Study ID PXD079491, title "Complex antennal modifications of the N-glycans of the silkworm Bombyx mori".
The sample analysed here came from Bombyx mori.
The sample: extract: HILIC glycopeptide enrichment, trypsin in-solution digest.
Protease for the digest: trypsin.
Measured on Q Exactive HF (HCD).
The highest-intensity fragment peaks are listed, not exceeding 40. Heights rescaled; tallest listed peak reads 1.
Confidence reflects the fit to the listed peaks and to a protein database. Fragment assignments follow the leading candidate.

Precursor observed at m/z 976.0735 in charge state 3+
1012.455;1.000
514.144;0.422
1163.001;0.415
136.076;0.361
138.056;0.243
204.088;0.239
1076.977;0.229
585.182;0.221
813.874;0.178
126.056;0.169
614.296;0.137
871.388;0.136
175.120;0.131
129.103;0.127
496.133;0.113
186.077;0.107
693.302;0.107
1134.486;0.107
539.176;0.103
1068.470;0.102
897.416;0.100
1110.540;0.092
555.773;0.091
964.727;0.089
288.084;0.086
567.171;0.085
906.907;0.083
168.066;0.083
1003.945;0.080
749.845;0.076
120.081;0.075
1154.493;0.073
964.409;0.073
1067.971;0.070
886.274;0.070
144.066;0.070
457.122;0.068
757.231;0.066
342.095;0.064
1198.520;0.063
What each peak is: 175.120 is y1 +R, 614.296 is y4 +EYF, 897.416 is y7 +PAD, 1110.540 is y9 +GR, 555.773 is y9^2, 693.302 is y11^2 +C(cam)D, 749.845 is y12^2 +L, 813.874 is y13^2 +Q, 871.388 is y14^2 +D, 906.907 is y15^2 +A, 1012.455 is y17^2 +PN, 1076.977 is y18^2 +E, 1134.486 is y19^2 +D, 1163.001 is y20^2 +G, 1198.520 is y21^2 +A, 1003.945 is y17-17^2, 1067.971 is y18-18^2, 1068.470 is y18-17^2, 1154.493 is y20-17^2, 342.095 is b3-17, 457.122 is b4-17, 514.144 is b5-17, 585.182 is b6-17, 757.231 is b8-17, 886.274 is b9-17, 288.084 is internal DDG, 120.081 is Imm-F, 136.076 is Imm-Y
First choice: QDDDGAGDEPNADQLC(cam)DGRPADEYFR
Estimated confidence: 0.99
Modified residues: carbamidomethylation on C16
Monoisotopic mass: 2925.1744 Da
Explained intensity: 76%
Bond coverage: 14 of 25
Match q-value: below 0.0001
Precursor neutral mass: 2925.199 Da